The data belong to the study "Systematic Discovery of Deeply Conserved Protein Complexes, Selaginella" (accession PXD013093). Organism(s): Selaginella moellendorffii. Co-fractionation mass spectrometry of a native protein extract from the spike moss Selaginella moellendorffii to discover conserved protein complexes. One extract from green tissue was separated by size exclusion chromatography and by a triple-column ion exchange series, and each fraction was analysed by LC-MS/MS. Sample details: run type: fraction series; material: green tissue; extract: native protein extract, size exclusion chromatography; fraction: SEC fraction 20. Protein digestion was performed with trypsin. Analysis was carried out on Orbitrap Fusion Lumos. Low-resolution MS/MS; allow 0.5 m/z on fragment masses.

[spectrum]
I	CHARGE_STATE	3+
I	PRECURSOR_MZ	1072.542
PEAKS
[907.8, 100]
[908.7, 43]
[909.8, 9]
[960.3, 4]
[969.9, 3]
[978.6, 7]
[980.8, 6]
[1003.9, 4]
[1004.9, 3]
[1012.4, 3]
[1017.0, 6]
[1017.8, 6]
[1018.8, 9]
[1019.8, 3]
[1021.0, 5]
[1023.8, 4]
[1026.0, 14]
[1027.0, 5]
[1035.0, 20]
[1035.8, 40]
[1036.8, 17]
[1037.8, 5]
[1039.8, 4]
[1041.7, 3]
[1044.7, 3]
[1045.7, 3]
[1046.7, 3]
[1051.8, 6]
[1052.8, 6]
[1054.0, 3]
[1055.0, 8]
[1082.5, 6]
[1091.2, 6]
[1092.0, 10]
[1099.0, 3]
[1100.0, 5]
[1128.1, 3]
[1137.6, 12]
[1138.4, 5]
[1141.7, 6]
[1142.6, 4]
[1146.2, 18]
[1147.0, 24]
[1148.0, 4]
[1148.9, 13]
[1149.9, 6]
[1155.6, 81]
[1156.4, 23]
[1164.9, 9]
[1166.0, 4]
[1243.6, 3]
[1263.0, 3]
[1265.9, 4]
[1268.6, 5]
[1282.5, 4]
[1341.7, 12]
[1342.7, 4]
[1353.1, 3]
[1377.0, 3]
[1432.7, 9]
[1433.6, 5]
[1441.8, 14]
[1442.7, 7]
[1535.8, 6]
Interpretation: TLLESHLGEALTSSGVEDDLLQPQFSIGMK (90%)
Modified residues: none | Theoretical neutral mass: 3214.6068 Da | Share of listed intensity explained: 56%
Identified fragments: 907.8 is y8, 908.7 is y8 isotope, 980.8 is b9, 1018.8 is y9-NH3, 1019.8 is y9-NH3 isotope, 1035.0 is b20^2+, 1035.8 is y9, 1036.8 is y9 isotope, 1051.8 is b10, 1146.2 is b22-H2O^2+, 1148.9 is y10, 1149.9 is y10 isotope, 1155.6 is b22^2+, 1164.9 is b11, 1166.0 is b11 isotope, 1265.9 is b12, 1377.0 is y12